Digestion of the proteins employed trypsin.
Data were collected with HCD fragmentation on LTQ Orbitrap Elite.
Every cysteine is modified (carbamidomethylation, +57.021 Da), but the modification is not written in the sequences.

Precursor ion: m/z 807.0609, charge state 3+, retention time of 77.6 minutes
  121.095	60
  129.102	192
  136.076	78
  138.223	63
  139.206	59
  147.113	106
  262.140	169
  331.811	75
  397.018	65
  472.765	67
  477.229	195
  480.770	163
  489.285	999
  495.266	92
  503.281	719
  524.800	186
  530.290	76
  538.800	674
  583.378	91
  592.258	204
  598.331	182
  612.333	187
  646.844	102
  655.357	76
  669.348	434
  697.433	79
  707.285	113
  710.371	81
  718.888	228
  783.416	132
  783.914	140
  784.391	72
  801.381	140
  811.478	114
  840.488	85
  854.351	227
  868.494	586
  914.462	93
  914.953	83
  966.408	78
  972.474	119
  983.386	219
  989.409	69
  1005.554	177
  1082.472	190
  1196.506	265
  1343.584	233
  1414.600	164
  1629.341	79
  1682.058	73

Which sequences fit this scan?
{"SLRILNNGHAFNVEFDDSQDK": "99%"}

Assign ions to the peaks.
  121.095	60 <unassigned>
  129.102	192 <y1-H2O>
  136.076	78 <unassigned>
  138.223	63 <unassigned>
  139.206	59 <unassigned>
  147.113	106 <y1>
  262.140	169 <y2>
  331.811	75 <unassigned>
  397.018	65 <unassigned>
  472.765	67 <unassigned>
  477.229	195 <y4>
  480.770	163 <unassigned>
  489.285	999 <unassigned>
  495.266	92 <unassigned>
  503.281	719 <b9 2+>
  524.800	186 <unassigned>
  530.290	76 <b10-NH3 2+>
  538.800	674 <b10 2+>
  583.378	91 <unassigned>
  592.258	204 <y5>
  598.331	182 <unassigned>
  612.333	187 <b11 2+>
  646.844	102 <unassigned>
  655.357	76 <unassigned>
  669.348	434 <b12 2+>
  697.433	79 <b6>
  707.285	113 <y6>
  710.371	81 <b13-NH3 2+>
  718.888	228 <b13 2+>
  783.416	132 <b14 2+>
  783.914	140 <b14 2+ M+1>
  784.391	72 <unassigned>
  801.381	140 <precursor-NH3 3+>
  811.478	114 <b7>
  840.488	85 <unassigned>
  854.351	227 <y7>
  868.494	586 <b8>
  914.462	93 <b16 2+>
  914.953	83 <unassigned>
  966.408	78 <unassigned>
  972.474	119 <unassigned>
  983.386	219 <y8>
  989.409	69 <unassigned>
  1005.554	177 <b9>
  1082.472	190 <y9>
  1196.506	265 <y10>
  1343.584	233 <y11>
  1414.600	164 <y12>
  1629.341	79 <unassigned>
  1682.058	73 <unassigned>